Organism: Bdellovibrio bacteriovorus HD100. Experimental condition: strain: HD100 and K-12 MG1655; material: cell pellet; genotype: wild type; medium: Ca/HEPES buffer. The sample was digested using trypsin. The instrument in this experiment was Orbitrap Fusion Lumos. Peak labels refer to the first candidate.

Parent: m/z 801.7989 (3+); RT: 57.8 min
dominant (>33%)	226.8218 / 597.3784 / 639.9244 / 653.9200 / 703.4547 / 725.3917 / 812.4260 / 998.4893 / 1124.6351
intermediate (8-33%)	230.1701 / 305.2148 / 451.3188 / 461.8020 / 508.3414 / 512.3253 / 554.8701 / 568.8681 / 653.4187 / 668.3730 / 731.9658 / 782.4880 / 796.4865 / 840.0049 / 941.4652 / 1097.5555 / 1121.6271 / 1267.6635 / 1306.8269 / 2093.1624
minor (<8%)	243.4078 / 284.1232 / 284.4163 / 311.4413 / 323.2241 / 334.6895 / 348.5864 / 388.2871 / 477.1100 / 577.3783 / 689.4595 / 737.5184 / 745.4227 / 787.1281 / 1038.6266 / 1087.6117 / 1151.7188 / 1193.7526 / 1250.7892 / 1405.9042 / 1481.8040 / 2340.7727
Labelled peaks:
451.3188	y1 +K(tmtpro)
508.3414	y2 +G
668.3730	y3 +C(cam)
334.6895	y3²⁺
725.3917	y4 +G
812.4260	y5 +S
941.4652	y6 +E
998.4893	y7 +G
1097.5555	y8 +V
1267.6635	y10 +GL
1481.8040	y12 +TL
737.5184	b1 +(tmtpro)-K(tmtpro)
461.8020	b3²⁺ +GQ
512.3253	b4²⁺ +T
568.8681	b5²⁺ +L
1193.7526	b6 +G
597.3784	b6²⁺
1306.8269	b7 +L
653.9200	b7²⁺
1405.9042	b8 +V
703.4547	b8²⁺
731.9658	b9²⁺ +G
796.4865	b10²⁺ +E
840.0049	b11²⁺ +S
305.2148	intact tag
Hits: {"(tmtpro)-K(tmtpro)GQTLGLVGESGC(cam)GK(tmtpro)": "65%", "(tmtpro)-K(tmtpro)GQTLGIVGESGC(cam)GK(tmtpro)": "35%"}